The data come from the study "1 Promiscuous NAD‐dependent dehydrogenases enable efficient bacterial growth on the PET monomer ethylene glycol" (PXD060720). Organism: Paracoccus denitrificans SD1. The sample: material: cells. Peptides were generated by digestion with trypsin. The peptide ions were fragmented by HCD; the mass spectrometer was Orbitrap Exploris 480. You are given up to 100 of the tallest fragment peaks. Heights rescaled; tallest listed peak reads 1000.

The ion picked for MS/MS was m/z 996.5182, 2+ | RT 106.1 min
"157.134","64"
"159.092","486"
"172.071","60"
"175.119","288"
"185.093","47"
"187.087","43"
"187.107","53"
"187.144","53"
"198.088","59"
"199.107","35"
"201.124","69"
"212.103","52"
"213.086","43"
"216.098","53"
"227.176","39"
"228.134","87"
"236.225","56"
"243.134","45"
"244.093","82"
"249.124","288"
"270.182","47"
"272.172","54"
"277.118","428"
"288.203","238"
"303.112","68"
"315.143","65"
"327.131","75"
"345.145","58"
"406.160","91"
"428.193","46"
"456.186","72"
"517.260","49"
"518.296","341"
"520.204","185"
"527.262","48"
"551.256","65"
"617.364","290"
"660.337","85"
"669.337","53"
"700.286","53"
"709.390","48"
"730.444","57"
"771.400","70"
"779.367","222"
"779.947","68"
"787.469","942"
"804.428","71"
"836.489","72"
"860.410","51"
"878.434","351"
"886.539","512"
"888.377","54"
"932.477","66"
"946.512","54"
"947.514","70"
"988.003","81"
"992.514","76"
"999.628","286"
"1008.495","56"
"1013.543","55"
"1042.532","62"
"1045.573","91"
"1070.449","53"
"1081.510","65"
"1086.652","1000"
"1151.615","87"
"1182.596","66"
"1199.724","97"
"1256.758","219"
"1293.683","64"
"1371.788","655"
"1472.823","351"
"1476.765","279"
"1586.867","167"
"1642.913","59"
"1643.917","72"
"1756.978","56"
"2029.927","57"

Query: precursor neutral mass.
It is 1991.022 Da, since (m/z − 1.00728) × 2 gives that value.

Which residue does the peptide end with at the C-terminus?
Arginine, symbol R.

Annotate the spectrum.
| m/z | ion |
|---|---|
| 175.119 | y1 |
| 288.203 | y2 |
| 518.296 | y4 |
| 617.364 | y5 |
| 730.444 | y6 |
| 787.469 | y7 |
| 886.539 | y8 |
| 999.628 | y9 |
| 1086.652 | y10 |
| 1199.724 | y11 |
| 1256.758 | y12 |
| 1371.788 | y13 |
| 1472.823 | y14 |
| 1586.867 | y15 |
| 277.118 | b2 |
| 406.160 | b3 |
| 520.204 | b4 |
| 888.377 | b8-H2O |
| 249.124 | a2 |
| 988.003 | prec-NH3^2 |
| 198.088 | internal NT-H2O |
| 201.124 | internal IS |
| 216.098 | internal NT |
| 243.134 | internal EL |
| 244.093 | internal EN |
| 270.182 | internal LVG |

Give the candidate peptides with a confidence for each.
FEENTDGISLVGLVTELR
Chance of being right: 99%

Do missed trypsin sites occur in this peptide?
No, none.

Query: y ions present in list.
y1, y2, y4, y5, y6, y7, y8, y9, y10, y11, y12, y13, y14 and y15.

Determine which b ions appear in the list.
b2, b3 and b4.

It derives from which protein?
PD-(D/E)XK motif protein (Pden_2089, A1B3T7), residues 229 to 246.